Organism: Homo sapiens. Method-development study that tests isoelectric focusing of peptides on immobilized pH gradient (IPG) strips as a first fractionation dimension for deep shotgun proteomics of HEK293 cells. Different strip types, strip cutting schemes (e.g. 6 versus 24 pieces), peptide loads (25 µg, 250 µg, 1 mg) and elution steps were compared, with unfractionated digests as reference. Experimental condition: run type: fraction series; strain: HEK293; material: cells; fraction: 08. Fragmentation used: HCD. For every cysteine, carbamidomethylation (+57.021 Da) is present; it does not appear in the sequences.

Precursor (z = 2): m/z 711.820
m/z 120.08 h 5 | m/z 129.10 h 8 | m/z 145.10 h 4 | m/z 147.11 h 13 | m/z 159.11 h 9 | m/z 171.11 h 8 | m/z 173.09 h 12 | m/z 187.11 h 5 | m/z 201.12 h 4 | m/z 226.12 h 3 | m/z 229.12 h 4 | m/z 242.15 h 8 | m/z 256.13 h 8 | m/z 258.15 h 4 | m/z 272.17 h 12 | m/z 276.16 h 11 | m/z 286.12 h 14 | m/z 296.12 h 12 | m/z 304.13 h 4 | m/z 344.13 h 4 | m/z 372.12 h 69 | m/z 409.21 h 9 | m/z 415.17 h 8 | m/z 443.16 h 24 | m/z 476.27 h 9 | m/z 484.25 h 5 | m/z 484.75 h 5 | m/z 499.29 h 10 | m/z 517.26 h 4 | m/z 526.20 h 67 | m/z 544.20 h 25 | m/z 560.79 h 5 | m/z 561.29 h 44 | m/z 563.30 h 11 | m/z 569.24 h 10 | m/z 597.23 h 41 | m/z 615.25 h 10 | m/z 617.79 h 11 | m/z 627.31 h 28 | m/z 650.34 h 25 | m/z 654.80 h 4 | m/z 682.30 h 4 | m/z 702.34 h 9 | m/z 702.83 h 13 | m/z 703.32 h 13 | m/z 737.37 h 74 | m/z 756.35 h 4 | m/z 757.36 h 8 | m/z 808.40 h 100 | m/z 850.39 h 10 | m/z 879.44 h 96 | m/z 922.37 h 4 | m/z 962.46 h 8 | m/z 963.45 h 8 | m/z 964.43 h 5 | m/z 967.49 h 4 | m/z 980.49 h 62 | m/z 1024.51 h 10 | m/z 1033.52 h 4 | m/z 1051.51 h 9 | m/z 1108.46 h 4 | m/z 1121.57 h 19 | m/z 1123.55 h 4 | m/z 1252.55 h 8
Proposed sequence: [-17.0265]-QEMATAASSSSLEK
Conf.: 90%
Modified residues: cyclisation to pyroglutamate on the N-terminus
Intensity explained: 69%
Order not shown by the fragments: Q1-M3, S11-L12
Interpreted peaks:
mz,ion
129.10,y(1)-H2O
145.10,internal-AT-CO
147.11,y(1)
173.09,internal-AT
201.12,internal-SL
258.15,y(2)-H2O
276.16,y(2)
286.12,internal-MAT-H2O
304.13,internal-MAT
344.13,a(3)
372.12,b(3)
415.17,a(4)
443.16,b(4)
476.27,y(4)
517.26,y(11)-H2O^2
526.20,b(5)-H2O
544.20,b(5)
563.30,y(5)
597.23,b(6)-H2O
615.25,b(6)
650.34,y(6)
737.37,y(7)
808.40,y(8)
879.44,y(9)
963.45,y(10)-NH3
980.49,y(10)
1033.52,y(11)-H2O
1051.51,y(11)